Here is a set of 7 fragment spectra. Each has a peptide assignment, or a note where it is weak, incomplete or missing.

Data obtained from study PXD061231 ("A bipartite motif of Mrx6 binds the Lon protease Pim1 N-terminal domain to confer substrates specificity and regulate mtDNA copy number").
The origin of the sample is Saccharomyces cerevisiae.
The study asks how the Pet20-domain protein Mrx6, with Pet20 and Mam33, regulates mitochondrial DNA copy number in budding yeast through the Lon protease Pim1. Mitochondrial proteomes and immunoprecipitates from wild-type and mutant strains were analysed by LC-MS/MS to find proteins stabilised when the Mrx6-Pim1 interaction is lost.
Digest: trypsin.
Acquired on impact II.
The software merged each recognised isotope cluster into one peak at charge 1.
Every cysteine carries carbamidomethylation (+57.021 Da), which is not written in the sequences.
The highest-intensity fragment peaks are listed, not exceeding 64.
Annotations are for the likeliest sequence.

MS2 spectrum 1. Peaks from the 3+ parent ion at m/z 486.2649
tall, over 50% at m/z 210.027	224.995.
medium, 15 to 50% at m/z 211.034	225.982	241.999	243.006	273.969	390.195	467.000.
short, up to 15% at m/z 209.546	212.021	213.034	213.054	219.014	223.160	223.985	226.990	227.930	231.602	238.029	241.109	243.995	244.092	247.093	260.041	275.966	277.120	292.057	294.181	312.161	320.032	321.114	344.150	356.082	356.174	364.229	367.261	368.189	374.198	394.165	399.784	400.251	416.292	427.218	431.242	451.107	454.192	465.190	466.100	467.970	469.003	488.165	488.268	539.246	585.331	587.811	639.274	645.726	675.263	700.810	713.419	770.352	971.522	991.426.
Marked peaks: y2 = 294.181, y4 = 488.268, y10^2+ = 585.331
Best match: SAENLDILLHGFK
P(correct): 90%
Formula: C66H105N17O20 | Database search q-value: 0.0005 | Protein match: Protein MSS18 (MSS18, P08593) | Residues: 247-259

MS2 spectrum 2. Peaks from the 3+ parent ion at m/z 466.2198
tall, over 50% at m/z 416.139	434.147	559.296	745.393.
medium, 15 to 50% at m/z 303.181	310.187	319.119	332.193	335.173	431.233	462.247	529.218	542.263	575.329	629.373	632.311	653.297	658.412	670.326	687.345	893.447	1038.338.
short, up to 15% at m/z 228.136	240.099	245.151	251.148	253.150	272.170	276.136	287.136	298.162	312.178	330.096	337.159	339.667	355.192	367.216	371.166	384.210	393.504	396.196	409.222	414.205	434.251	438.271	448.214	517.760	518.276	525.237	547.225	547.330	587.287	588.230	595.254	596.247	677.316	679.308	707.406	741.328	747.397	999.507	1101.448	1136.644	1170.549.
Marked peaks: y2 = 303.181, y3 = 431.233, y4 = 559.296, y5 = 687.345, b3 = 434.147, b4 = 547.225, y3-NH3 = 414.205, y4-NH3 = 542.263, y5-NH3 = 670.326, b3-H2O = 416.139, b4-H2O = 529.218, a2 = 319.119
Best match: CWSIYQQQQR
P(correct): 99%
Formula: C60H89N19O18S | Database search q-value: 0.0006 | Protein match: Large ribosomal subunit protein mL40 (MRPL28, P36527) | Residues: 75-84

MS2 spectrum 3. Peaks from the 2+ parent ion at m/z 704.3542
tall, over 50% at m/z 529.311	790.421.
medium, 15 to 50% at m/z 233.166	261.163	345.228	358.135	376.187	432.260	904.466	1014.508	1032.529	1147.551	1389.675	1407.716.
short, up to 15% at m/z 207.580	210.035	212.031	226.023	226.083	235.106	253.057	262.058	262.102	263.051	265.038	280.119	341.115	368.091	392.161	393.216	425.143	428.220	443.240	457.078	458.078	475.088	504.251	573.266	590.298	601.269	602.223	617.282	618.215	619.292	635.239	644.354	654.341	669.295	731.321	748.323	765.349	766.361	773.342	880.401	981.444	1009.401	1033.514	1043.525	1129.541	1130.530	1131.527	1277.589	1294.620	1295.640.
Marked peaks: y3 = 345.228, y4 = 432.260, y5 = 529.311, y7 = 790.421, y8 = 904.466, y9 = 1032.529, y10 = 1147.551, y11 = 1294.620, b2 = 261.163, b3 = 376.187, b4 = 504.251, b6 = 765.349, y9-H2O = 1014.508, y10-H2O = 1129.541, y10-NH3 = 1130.530, y11-NH3 = 1277.589, b5-NH3 = 601.269, b6-NH3 = 748.323, a2 = 233.166, internal DQN = 358.135, y10-NH3 iso1 = 1131.527
Best match: IFDQNFNPSGIR
P(correct): 99%
Formula: C63H94N18O19 | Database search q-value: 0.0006 | Protein match: Small ribosomal subunit protein mS33 (RSM27, P53305) | Residues: 18-29

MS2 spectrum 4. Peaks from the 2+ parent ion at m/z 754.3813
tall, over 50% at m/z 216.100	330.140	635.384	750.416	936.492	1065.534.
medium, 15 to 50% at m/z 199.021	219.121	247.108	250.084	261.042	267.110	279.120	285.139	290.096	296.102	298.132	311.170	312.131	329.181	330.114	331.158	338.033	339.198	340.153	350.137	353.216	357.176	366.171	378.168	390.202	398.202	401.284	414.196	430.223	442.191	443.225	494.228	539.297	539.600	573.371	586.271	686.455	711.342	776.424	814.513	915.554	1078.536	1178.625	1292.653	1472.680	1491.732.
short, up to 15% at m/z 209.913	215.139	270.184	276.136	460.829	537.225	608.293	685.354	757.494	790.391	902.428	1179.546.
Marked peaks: y3 = 401.284, y5 = 635.384, y6 = 750.416, y7 = 936.492, y8 = 1065.534, y9 = 1178.625, y10 = 1292.653, b2 = 216.100, b3 = 330.140, b4 = 443.225, b3-H2O = 312.131, internal TNL-H2O = 311.170, internal TNL = 329.181, internal DSF = 350.137, internal NLE = 357.176
Best match: NTNLEWDSFILR
P(correct): 99%
Formula: C68H102N18O21 | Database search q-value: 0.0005 | Protein match: Phosphatidylinositol 4,5-bisphosphate-binding protein SLM2 (SLM2, P53955) | Residues: 405-416

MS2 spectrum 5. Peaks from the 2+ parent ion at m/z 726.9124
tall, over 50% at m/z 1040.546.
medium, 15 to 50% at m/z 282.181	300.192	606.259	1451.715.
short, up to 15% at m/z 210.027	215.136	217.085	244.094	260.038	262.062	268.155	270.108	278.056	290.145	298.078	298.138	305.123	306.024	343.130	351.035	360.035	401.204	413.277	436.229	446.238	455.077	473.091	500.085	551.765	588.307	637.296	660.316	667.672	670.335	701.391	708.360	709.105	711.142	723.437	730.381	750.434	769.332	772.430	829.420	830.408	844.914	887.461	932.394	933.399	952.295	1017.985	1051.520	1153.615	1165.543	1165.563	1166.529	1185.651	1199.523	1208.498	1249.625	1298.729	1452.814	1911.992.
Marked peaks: y7 = 730.381, y10 = 1040.546, y11 = 1153.615, b3 = 300.192, b4 = 413.277, b7 = 723.437, b3-H2O = 282.181, p = 1452.814
Best match: LSVIPNVGPSSINR
P(correct): 60%

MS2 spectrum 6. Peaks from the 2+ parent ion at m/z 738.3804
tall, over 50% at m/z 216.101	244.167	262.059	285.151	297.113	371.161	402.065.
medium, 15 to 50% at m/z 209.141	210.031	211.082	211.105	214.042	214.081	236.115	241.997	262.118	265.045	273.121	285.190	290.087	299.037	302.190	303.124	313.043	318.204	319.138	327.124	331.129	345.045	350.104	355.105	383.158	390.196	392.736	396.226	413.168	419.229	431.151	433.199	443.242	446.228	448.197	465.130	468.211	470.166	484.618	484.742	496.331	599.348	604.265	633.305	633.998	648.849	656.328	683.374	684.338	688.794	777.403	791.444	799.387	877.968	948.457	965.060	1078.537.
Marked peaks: y2 = 244.167, y7 = 777.403, y9 = 1078.537, b3 = 285.151
Best match: VANLDWDGFLTPK
P(correct): 90%
Formula: C69H102N16O20 | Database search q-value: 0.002 | Protein match: Protein PET130 (PET130, P47065) | Residues: 294-306

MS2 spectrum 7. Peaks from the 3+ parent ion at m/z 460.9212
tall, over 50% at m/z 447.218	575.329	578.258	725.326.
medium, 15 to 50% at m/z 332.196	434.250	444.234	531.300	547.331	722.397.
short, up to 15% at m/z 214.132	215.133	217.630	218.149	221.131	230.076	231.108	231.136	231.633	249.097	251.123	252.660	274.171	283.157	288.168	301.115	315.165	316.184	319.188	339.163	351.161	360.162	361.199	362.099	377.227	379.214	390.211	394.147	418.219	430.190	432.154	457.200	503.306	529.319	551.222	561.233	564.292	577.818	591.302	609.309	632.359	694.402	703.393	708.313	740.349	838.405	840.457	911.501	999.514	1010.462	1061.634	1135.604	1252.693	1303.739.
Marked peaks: y6 = 632.359, y7 = 703.393, y8 = 840.457, y9 = 911.501, y12 = 1252.693, y2-NH3 = 231.136, y11-H2O = 1135.604, b4-H2O = 339.163
Best match: GAVELAHAVVDATK
P(correct): 90%
Formula: C60H101N17O20 | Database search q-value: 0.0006 | Protein match: C-1-tetrahydrofolate synthase, mitochondrial (MIS1, P09440) | Residues: 835-848